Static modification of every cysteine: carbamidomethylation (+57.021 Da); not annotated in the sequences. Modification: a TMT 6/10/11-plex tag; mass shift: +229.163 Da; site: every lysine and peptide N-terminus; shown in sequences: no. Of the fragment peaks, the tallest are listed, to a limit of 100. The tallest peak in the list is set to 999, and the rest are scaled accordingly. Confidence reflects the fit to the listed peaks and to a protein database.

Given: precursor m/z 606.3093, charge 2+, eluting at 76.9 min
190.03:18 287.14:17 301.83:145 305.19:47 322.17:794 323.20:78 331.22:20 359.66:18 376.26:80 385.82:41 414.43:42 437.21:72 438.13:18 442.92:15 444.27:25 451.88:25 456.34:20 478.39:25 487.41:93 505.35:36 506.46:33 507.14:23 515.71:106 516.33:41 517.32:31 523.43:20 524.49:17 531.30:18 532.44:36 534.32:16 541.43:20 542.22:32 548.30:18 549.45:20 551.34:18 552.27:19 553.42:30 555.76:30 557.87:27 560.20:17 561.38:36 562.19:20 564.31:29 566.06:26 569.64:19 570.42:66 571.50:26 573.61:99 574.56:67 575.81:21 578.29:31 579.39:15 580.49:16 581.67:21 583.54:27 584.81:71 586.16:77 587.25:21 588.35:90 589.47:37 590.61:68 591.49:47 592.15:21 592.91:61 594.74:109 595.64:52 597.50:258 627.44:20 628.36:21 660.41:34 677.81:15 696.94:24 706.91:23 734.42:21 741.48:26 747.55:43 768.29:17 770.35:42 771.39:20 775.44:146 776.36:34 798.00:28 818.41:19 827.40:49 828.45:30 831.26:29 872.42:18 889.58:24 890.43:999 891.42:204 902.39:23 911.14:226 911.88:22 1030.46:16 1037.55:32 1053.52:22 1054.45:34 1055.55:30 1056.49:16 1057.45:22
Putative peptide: TLSEDDFR - 99%
PTMs: only the fixed ones
Elemental formula: C49[13C]4H83N12[15N]O19
Mass error: +0.6 ppm
Organism: Mus musculus
Observed mass: 1210.604 Da
Order not fixed by the main ion series: S3-E4
Explained peaks: 322.17 y2, 437.21 y3, 331.22 b1, 444.27 b2, 660.41 b4, 775.44 b5, 890.43 b6, 1037.55 b7, 305.19 y2-NH3, 597.50 precursor-H2O^2, 438.13 y3 13C, 776.36 b5 13C, 891.42 b6 13C

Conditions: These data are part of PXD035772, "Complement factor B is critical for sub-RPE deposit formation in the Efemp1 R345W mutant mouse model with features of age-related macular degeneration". Sample organism: Mus musculus. Digestion of the proteins employed trypsin. The measurements used Orbitrap Fusion Lumos as the mass spectrometer and CID for fragmentation. MS2 resolution: low (0.5 m/z tolerance).